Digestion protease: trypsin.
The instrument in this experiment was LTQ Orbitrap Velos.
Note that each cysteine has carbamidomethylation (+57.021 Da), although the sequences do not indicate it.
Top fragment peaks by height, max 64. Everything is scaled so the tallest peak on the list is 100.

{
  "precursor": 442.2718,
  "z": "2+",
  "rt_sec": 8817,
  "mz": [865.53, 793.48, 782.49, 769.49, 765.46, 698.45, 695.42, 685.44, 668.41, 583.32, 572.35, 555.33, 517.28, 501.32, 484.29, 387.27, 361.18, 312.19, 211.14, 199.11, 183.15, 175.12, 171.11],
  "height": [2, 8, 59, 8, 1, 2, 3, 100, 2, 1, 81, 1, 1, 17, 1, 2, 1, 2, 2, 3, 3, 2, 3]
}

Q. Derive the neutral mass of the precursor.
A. The value is 882.529 Da, the product of (m/z − 1.00728) and 2.

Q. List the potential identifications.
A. TPLANLVR
Match confidence: 0.99

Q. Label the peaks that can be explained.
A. 171.11 -> a2+ | 175.12 -> y1+ | 183.15 -> int(PL-CO) | 199.11 -> b2+ | 211.14 -> int(PL) | 312.19 -> b3+ | 387.27 -> y3+ | 484.29 -> y4-NH3+ | 501.32 -> y4+ | 555.33 -> y5-NH3+ | 572.35 -> y5+ | 668.41 -> y6-NH3+ | 685.44 -> y6+ | 765.46 -> y7-NH3+ | 782.49 -> y7+

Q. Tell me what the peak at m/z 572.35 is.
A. The ion at m/z 572.35 is y5+, corresponding to the last 5 residues (ANLVR), charge 1+.

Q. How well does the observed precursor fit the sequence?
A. The m/z should be 442.2716 in theory, so the error is +0.4 ppm.